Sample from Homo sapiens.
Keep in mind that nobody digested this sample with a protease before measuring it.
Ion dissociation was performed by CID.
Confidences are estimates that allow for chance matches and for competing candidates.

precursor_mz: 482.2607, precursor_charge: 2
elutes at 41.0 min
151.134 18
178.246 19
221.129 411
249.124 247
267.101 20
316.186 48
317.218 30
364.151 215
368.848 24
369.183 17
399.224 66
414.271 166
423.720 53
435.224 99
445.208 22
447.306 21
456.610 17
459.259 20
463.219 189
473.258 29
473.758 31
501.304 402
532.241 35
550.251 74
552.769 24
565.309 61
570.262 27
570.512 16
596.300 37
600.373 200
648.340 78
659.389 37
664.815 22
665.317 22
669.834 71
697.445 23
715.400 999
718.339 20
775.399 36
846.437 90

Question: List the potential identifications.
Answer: TFDVSPKAV
Conf.: very strong
Close rivals: none in contention

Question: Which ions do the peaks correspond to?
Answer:
a2	221.13
b2	249.12
y3	317.22
b3	364.15
y4	414.27
b8^2	423.72
a4	435.22
b4-H2O	445.21
b4	463.22
prec-H2O^2	473.26
prec-H2O^2 13C	473.76
y5	501.30
b5-H2O	532.24
b5	550.25
y6	600.37
y7	715.40
b7	775.40
b8	846.44

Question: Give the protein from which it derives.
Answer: Integrin alpha-X (ITGAX, P20702), residues 881 to 889.

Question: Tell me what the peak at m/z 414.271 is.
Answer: The identity of the m/z 414.271 peak is y4: the last 4 residues (PKAV), charge 1+.

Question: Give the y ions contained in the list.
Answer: y3, y4, y5, y6 and y7.

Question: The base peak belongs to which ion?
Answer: m/z 715.400 is due to y7, that is, the last 7 residues (DVSPKAV), charge 1+.